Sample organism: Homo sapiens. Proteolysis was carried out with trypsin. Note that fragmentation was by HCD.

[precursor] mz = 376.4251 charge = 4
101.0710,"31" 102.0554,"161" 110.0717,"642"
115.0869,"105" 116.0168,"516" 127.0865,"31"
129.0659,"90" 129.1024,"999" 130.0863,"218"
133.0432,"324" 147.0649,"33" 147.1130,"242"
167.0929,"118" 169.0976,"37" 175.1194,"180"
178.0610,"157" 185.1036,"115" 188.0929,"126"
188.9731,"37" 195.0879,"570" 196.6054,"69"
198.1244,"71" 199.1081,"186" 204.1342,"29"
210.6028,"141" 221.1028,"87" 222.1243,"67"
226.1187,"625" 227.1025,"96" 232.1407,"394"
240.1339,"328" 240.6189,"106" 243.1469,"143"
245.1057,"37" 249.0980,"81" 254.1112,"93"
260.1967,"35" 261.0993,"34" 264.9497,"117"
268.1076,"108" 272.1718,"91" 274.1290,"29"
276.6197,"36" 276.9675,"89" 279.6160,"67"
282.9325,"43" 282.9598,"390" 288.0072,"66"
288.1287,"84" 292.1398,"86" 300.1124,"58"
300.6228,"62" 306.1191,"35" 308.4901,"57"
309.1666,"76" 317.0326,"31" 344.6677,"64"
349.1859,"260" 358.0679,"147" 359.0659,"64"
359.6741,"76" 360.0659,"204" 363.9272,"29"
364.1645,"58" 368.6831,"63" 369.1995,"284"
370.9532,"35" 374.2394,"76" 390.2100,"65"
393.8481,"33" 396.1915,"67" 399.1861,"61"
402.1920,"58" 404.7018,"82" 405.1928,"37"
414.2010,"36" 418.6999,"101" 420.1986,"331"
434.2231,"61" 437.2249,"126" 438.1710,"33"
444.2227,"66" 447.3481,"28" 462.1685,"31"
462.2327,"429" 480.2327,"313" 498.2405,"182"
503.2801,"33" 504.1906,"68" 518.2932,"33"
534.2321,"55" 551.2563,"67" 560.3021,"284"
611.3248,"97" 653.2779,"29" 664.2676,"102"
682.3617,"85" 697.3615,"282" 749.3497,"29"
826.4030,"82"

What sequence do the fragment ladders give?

Precursor m/z 376.4251 at 4+ works out to 1501.671 Da neutral mass.

The y series is read from the C-terminus and starts from water plus a proton (19.018):
y1 147.1130: +128.0952 = K
y2 260.1967: +113.0837 = L/I
y3 374.2394: +114.0427 = N
y4 503.2801: +129.0407 = E
y5 560.3021: +57.0220 = G
y6 697.3615: +137.0594 = H
y7 826.4030: +129.0415 = E
Remaining mass between the last y ion and MH+: 676.28 = a gap of unknown composition

Take a proton (1.007) as the start and read the b series from the N-terminus:
b2 195.0879: +194.0806 = possibly G + H
b3 292.1398: +97.0519 = P
b4 420.1986: +128.0588 = Q

The complement of y 826.4030 lies 257.08 from b 420.1986: possibly C(+57.02) + P, or E + Q

Putting the steps together: <194.0806>PQ<257.08>EHGENLK. This is not a full sequence. Mass does not tell L from I, so L stands for either.

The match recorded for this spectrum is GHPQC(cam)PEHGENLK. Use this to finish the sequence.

194.0806 = GH (calculated 194.080)
257.08 = C(cam)P (calculated 257.083)
Whole peptide: calculated 1501.673 Da, measured 1501.671.

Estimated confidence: 0.99
Peak assignments:
- y1, 147.11
- y2, 260.20
- y3, 374.24
- y4, 503.28
- y5, 560.30
- y6, 697.36
- y6^2+, 349.19
- y7, 826.40
- y8^2+, 462.23
- y8^3+, 308.49
- b2, 195.09
- b3, 292.14
- b4, 420.20
- b4^2+, 210.60
- y1-18, 129.10
- y1-17, 130.09
- y7-18^2+, 404.70
- y7-17^2+, 405.19
- b3-18, 274.13
- b4-18, 402.19
- a2, 167.09
- internal GENL, 414.20
- internal HGEN, 438.17
- internal PEHGEN, 664.27
- imm. Q, 101.07
- imm. E, 102.06
- imm. H, 110.07
- imm. C(cam), 133.04